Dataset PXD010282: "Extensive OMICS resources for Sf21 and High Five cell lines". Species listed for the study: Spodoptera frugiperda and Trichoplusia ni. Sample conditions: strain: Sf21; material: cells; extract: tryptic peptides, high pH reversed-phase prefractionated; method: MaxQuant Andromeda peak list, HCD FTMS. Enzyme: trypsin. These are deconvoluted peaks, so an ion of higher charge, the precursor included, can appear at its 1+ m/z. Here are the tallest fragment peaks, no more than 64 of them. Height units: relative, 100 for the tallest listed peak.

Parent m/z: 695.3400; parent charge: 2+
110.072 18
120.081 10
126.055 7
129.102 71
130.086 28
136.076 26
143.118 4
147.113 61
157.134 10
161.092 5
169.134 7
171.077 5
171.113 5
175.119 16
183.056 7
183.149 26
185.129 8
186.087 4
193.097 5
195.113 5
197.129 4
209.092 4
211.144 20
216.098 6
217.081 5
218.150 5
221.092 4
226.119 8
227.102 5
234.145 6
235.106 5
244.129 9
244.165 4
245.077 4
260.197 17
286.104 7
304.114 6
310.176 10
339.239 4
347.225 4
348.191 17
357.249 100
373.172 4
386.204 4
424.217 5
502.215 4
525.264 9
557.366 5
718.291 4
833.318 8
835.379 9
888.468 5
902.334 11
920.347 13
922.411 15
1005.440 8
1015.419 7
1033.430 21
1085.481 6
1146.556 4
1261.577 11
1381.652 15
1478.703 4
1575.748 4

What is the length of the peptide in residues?
12 residues long.

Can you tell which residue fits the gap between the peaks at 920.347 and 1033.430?
Difference 113.083, in line with leucine or isoleucine (L/I) (residue mass 113.084).

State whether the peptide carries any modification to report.
Modifications to report: none.

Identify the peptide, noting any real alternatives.
KDEESEDSIPLK
Estimated confidence: 99%
Also possible: n/a

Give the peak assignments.
- y1-H2O, 129.102
- y1-NH3, 130.086
- y1, 147.113
- IP-CO internal, 183.149
- IP internal, 211.144
- ES internal, 217.081
- b2-H2O, 226.119
- b2-NH3, 227.102
- b2, 244.129
- DE internal, 245.077
- y2, 260.197
- y3-H2O, 339.239
- y3, 357.249
- b3, 373.172
- b4, 502.215
- y5, 557.366
- b6, 718.291
- b7, 833.318
- y8, 888.468
- b8-H2O, 902.334
- b8, 920.347
- a9, 1005.440
- b9-H2O, 1015.419
- b9, 1033.430
- y10, 1146.556
- y11, 1261.577

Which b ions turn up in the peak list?
b2, b3, b4, b6, b7, b8 and b9.

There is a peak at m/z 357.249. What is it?
Ion: y3. m/z: 357.249. Corresponds to the last 3 residues (PLK), charge 1+.

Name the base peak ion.
m/z 357.249 is identified as y3, representing the last 3 residues (PLK), charge 1+.

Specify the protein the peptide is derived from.
SFRICE_017158 (SFRICE_017158, A0A2H1W4Y9, Spodoptera frugiperda), residues 725 to 736.